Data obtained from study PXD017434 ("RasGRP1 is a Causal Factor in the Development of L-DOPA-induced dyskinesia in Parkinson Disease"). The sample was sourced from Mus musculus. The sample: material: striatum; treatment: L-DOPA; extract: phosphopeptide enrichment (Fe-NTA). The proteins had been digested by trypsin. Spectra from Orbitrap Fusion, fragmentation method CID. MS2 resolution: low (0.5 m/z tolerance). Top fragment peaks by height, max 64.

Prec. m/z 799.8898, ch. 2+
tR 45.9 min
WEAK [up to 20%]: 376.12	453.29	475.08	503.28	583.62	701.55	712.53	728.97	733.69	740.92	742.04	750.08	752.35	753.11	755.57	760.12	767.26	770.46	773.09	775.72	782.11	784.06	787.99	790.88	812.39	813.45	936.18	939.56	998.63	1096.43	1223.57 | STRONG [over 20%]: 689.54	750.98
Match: (+229.16)-GSEPET(+79.97)PSEK(+229.16)
Confidence: more likely than not, 80%
Alternative assignments: (+229.16)-GSEPETPS(+79.97)EK(+229.16) (less likely, 5%)
Localization is not certain.
Neutral mass: 1597.765 Da
Interpreted peaks, assuming the first: b3 = 503.28; y4 = 689.54; precursor-H3PO4(2+) = 750.98; precursor-H2O(2+) = 790.88; b6-H3PO4 = 812.39; b6-H3PO4+i = 813.45; y7 = 1096.43